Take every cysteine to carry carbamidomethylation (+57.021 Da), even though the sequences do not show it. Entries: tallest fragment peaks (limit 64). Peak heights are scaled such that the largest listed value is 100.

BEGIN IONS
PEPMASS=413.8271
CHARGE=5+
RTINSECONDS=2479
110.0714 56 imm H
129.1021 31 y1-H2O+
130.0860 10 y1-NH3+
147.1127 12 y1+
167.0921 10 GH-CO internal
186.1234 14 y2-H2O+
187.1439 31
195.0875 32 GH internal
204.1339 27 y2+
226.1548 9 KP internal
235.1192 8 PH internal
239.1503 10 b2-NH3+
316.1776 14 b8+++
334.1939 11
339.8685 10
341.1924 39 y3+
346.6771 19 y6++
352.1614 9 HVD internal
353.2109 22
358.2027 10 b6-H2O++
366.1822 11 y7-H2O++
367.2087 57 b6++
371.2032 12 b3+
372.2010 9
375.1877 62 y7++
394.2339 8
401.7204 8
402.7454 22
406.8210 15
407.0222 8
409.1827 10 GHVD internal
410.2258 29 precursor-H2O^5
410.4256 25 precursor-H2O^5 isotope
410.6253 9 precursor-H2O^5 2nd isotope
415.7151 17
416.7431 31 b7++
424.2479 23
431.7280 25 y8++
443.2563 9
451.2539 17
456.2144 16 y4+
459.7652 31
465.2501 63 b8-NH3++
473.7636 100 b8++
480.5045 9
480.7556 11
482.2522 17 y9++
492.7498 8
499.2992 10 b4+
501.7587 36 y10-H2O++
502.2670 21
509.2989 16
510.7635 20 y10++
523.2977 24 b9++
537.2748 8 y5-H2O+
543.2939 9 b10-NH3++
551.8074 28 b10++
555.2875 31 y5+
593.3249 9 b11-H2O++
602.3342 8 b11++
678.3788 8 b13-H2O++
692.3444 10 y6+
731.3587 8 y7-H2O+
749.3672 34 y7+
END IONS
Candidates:
- VRDKPHVNVGTIGHVDHGK 99%
Modifications: none
Matched intensity: 77%
Protein match: Elongation factor Tu, mitochondrial (TUFM, P49411)
Residues: 55-73
Neutral mass: 2064.099 Da
Order not shown by the fragments: V1-D3, P5-H6

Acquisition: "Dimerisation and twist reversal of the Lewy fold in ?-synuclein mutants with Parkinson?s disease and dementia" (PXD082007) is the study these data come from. The biological material was derived from Homo sapiens. Conditions of this sample: material: brain; extract: sarkosyl-insoluble fraction; method: label-free LC-MS/MS, Q Exactive Plus. Protease used: trypsin. For these spectra the fragmentation method was HCD.